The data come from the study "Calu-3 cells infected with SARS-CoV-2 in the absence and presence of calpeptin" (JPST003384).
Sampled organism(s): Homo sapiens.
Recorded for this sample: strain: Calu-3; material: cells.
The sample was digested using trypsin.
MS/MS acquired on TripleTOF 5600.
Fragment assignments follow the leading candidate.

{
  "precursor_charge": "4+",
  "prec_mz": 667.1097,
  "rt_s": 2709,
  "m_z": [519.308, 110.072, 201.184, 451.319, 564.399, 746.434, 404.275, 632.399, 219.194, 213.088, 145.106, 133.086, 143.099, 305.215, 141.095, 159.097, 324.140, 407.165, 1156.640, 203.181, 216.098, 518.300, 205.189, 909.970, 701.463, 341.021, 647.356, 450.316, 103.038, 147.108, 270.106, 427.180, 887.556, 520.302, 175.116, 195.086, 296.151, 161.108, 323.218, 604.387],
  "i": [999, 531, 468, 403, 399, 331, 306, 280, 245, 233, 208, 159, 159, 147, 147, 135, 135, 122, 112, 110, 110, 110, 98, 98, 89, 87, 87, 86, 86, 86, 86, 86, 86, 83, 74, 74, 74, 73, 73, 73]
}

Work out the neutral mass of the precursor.
Result 2664.410 Da; calc: (m/z − 1.00728) × 4.

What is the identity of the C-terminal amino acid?
It is lysine (K).

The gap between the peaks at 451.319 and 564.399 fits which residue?
The separation is 113.080, consistent with leucine or isoleucine (L/I) at residue mass 113.084.

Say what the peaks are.
mz,ion
451.319,y(1)
564.399,y(2)
701.463,y(3)
1156.640,y(7)
647.356,y(8) 2+
909.970,y(13) 2+
404.275,b(1)
519.308,b(2)
632.399,b(3)
746.434,b(4)
604.387,a(3)
195.086,internal HG
213.088,internal PD
216.098,internal NT
407.165,internal HGPD
427.180,internal PDVD
110.072,H immonium
305.215,tag ion

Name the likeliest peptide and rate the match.
  (itraq8)-VDINTPDVDVHGPDWHLK(itraq8) [99%]